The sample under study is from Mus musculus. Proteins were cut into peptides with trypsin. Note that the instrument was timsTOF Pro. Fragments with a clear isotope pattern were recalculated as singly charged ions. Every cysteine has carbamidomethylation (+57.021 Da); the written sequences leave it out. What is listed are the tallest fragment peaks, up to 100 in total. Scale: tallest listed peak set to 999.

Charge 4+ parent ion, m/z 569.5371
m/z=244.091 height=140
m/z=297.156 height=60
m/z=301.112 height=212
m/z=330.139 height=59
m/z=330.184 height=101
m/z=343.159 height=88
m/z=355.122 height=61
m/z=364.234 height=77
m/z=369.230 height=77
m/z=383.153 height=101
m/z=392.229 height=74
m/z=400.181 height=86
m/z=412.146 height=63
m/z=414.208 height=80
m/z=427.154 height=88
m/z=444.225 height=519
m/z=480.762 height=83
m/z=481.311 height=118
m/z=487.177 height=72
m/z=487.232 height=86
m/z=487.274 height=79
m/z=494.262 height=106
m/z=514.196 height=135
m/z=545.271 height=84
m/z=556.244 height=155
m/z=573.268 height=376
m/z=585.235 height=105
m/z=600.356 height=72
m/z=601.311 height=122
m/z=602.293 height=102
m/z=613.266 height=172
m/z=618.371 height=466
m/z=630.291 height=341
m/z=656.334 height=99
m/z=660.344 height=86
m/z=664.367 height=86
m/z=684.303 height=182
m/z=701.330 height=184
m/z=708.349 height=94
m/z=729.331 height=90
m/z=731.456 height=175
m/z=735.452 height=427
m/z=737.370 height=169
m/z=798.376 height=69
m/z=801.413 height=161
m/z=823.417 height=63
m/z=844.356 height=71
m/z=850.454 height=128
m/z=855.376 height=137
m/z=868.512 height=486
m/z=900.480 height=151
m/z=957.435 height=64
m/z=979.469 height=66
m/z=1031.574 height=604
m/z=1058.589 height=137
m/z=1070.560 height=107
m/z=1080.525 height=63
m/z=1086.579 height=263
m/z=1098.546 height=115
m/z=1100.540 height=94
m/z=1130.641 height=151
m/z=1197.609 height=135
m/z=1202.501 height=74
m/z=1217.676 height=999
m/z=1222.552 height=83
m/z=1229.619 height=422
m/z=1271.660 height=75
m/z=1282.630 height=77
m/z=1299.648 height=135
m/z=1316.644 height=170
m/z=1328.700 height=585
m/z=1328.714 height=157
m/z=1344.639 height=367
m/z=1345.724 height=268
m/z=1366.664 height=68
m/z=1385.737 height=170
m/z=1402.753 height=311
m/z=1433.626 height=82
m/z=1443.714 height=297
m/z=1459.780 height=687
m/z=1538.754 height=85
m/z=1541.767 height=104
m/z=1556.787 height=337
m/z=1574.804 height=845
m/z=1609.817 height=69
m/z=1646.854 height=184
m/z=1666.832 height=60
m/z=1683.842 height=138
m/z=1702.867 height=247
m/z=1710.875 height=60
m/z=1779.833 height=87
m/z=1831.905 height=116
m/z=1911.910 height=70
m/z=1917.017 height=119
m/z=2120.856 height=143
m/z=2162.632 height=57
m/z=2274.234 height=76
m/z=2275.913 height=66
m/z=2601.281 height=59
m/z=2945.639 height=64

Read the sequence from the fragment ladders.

The uncharged mass of the precursor at m/z 569.5371 (4+) is 2274.119 Da.

Beginning at water plus a proton (19.018), read the y ions from the C-terminus:
y? 481.311: +462.293 = an open gap
y? 618.371: +137.060 = H
y? 731.456: +113.085 = L/I
y? 868.512: +137.056 = H
y? 1031.574: +163.062 = Y
y? 1130.641: +99.067 = V
y? 1217.676: +87.035 = S
y? 1345.724: +128.048 = Q
y? 1402.753: +57.029 = G
y? 1459.780: +57.027 = G
y? 1574.804: +115.024 = D
y? 1702.867: +128.063 = maybe Q, or A + G; order not shown
y? 1831.905: +129.038 = E
How far from the last y ion to MH+? 443.22 = an open gap

Take a proton (1.007) as the start and read the b series from the N-terminus:
b? 330.184: +329.177 = an open gap
b? 444.225: +114.041 = N
b? 573.268: +129.043 = E
b? 630.291: +57.023 = G
b? 701.330: +71.039 = A

These singly charged ions give only part of the sequence: <329.177>NEGADGGQSVYHLH<462.293>. Each L may be isoleucine.

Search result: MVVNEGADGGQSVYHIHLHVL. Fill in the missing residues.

- MVV: calculated 329.177, observed 329.177
- LHVL: calculated 462.295, observed 462.293
Its calculated mass is 2274.122 Da, and the precursor gives 2274.119.

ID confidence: confident, 99%
Labelled peaks: [(244.091, "internal NE"), (301.112, "internal NEG"), (330.139, "internal GGQS"), (330.184, "b3"), (343.159, "internal VNE"), (364.234, "internal IHL"), (400.181, "internal VNEG"), (444.225, "b4"), (481.311, "y4"), (487.232, "internal SVYH"), (487.274, "internal HLHV"), (545.271, "a5"), (556.244, "b5-NH3"), (573.268, "b5"), (602.293, "a6"), (613.266, "b6-NH3"), (618.371, "y5"), (630.291, "b6"), (664.367, "y11-H2O++"), (684.303, "b7-NH3"), (701.330, "b7"), (731.456, "y6"), (823.417, "y15++"), (855.376, "b9-H2O"), (868.512, "y7"), (1031.574, "y8"), (1130.641, "y9"), (1217.676, "y10"), (1328.714, "y11-NH3"), (1345.724, "y11"), (1385.737, "y12-NH3"), (1402.753, "y12"), (1459.780, "y13"), (1556.787, "y14-H2O"), (1574.804, "y14"), (1702.867, "y16"), (1831.905, "y17")]